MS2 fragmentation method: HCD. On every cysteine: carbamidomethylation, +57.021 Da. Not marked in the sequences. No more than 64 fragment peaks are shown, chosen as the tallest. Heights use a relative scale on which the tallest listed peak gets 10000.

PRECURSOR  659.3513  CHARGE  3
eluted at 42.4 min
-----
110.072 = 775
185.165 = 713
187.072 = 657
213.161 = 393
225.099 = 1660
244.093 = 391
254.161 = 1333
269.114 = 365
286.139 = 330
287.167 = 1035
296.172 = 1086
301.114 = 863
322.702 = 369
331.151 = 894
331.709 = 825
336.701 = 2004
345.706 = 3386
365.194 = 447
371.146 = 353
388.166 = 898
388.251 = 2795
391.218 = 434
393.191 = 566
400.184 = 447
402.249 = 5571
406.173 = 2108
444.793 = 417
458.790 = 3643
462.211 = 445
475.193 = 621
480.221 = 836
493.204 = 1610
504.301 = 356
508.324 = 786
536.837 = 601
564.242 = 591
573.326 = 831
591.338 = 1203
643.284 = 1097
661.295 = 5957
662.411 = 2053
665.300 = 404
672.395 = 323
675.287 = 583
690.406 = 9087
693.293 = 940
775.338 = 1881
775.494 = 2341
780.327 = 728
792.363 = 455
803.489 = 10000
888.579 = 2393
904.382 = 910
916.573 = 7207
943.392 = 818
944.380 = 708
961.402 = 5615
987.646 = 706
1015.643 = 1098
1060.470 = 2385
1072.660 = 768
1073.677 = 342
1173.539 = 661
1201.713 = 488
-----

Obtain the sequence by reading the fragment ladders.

The neutral mass of the precursor (m/z 659.3513, 3+) is 1975.032 Da.

y series, read from the C-terminus, beginning at water plus a proton (19.018):
y2 269.114: +250.096 = possibly S + Y
y3 406.173: +137.059 = H
y4 493.204: +87.031 = S
y5 564.242: +71.038 = A
y6 661.295: +97.053 = P
y7 775.338: +114.043 = N
y8 904.382: +129.044 = E
y9 961.402: +57.020 = G
y10 1060.470: +99.068 = V
Remaining mass between the last y ion and MH+: 915.57 = a gap, not read here

b ions in order from the N-terminus, measured from a proton (1.007):
b2 254.161: +253.154 = possibly P + R
b3 391.218: +137.057 = H
b4 504.301: +113.083 = L/I
b5 591.338: +87.037 = S
b6 690.406: +99.068 = V
b7 803.489: +113.083 = L/I
b8 916.573: +113.084 = L/I
b9 1015.643: +99.070 = V
b10 1072.660: +57.017 = G
b11 1201.713: +129.053 = E

That gives {253.154}HLSVLLVGENPASH{250.096}; these steps do not settle the rest. Any L could be I.

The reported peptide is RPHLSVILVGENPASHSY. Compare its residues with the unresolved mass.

Gap 253.154 -> RP (253.154)
Gap 250.096 -> SY (250.095)
The whole peptide comes to 1975.028 Da, against 1975.032 measured.

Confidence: 99%
Peak labels: imm H at 110.07, int. VI-CO at 185.17, int. GE at 187.07, int. VI at 213.16, int. SH at 225.10, int. EN at 244.09, b2 at 254.16, y2 at 269.11, int. VGE at 286.14, b5-H2O²⁺ at 287.17, b5²⁺ at 296.17, int. GEN at 301.11, y6²⁺ at 331.15, b6-H2O²⁺ at 336.70, b6²⁺ at 345.71, b3 at 391.22, int. PASH at 393.19, int. VGEN at 400.18, b7²⁺ at 402.25, y3 at 406.17, b8²⁺ at 458.79, y4-H2O at 475.19, int. PASHS at 480.22, y4 at 493.20, b4 at 504.30, b9²⁺ at 508.32, b10²⁺ at 536.84, y5 at 564.24, b5-H2O at 573.33, b5 at 591.34, y6-H2O at 643.28, y6 at 661.30, a6 at 662.41, b6-H2O at 672.40, b6 at 690.41, y7 at 775.34, a7 at 775.49, b7 at 803.49, a8 at 888.58, y8 at 904.38, b8 at 916.57, y9-H2O at 943.39, y9-NH3 at 944.38, y9 at 961.40, a9 at 987.65, b9 at 1015.64, y10 at 1060.47, b10 at 1072.66, b11 at 1201.71